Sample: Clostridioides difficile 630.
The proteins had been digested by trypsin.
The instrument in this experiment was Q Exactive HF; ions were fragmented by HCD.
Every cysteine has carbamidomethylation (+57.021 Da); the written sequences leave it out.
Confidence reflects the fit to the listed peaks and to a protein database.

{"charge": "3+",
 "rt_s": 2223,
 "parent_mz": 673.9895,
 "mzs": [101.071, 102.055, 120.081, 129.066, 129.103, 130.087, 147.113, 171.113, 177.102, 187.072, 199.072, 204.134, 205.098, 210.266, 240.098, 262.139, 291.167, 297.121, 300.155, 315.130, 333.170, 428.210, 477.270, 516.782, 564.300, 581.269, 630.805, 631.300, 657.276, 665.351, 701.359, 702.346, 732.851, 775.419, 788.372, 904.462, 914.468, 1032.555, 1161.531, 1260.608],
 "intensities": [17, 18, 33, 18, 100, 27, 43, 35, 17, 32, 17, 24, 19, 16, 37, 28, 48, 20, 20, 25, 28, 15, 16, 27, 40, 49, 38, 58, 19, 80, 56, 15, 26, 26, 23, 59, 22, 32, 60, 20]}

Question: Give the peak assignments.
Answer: 147.113 (y1 +K), 204.134 (y2 +G), 291.167 (y3 +S), 477.270 (y5 +SV), 564.300 (y6 +S), 701.359 (y7 +H), 914.468 (y9 +NV), 1161.531 (y11 +SC), 581.269 (y11++), 1260.608 (y12 +V), 630.805 (y12++), 732.851 (y14++ +GF), 171.113 (b2 +IG), 300.155 (b3 +E), 428.210 (b4 +Q), 129.103 (y1-H2O), 130.087 (y1-NH3), 788.372 (y15-NH3++), 177.102 (internal-GF-CO), 187.072 (internal-GE), 205.098 (internal-GF), 297.121 (internal-GEQ-H2O), 315.130 (internal-GEQ), 101.071 (imm(Q)), 102.055 (imm(E)), 120.081 (imm(F))

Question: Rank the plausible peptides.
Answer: IGEQQGFVSCNVHSSVSGK - confident, 99%

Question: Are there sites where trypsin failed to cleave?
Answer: The peptide contains none.